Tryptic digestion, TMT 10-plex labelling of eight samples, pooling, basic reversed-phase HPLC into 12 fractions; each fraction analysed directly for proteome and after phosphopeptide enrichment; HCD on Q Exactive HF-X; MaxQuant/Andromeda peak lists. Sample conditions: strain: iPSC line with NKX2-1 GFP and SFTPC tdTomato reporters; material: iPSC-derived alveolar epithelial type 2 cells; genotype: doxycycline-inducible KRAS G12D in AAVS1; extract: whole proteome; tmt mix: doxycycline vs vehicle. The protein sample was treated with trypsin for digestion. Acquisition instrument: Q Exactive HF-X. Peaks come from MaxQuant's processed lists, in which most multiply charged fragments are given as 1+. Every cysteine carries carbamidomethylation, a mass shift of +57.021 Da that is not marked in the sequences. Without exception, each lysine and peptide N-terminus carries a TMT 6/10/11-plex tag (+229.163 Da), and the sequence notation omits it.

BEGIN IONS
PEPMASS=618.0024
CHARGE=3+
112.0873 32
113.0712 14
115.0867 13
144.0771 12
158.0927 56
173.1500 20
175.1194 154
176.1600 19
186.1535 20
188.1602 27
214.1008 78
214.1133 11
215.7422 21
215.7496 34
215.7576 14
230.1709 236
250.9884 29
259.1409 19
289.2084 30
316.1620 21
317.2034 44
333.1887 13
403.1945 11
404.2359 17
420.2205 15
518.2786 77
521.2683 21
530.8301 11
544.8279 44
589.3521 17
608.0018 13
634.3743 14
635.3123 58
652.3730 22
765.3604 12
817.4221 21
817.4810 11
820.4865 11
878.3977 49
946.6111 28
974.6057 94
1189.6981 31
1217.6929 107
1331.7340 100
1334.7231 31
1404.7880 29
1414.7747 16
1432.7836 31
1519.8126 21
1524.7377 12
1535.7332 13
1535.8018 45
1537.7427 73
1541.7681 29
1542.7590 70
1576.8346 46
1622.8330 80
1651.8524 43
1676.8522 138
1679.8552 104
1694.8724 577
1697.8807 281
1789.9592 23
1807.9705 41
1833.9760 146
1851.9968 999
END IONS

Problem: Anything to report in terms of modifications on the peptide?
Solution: No.

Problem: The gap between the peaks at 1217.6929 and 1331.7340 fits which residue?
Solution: The spacing of 114.0411 matches asparagine (N), whose residue mass is 114.0429.

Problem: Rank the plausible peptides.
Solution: SSNVKNENTSGTR
ID confidence: almost certain, 99%
Other possibilities: none close

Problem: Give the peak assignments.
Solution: y1 +R = 175.1194, y3 +GT = 333.1887, y4 +S = 420.2205, y5 +T = 521.2683, y6 +N = 635.3123, y8 +NE = 878.3977, y10 +VK = 1334.7231, y12 +SN = 1535.8018, b1 +S = 317.2034, b2 +S = 404.2359, b3 +N = 518.2786, b5 +VK = 974.6057, b6++ +N = 544.8279, b7 +E = 1217.6929, b8 +N = 1331.7340, b9 +T = 1432.7836, b10 +S = 1519.8126, b11 +G = 1576.8346, y1-NH3 = 158.0927, y2-NH3 = 259.1409, y3-NH3 = 316.1620, y4-NH3 = 403.1945, b9-H2O = 1414.7747, a1 = 289.2084, a5 = 946.6111, a7 = 1189.6981, a9 = 1404.7880, precursor = 1851.9968, immonium R-NH3 = 112.0873, tag ion = 230.1709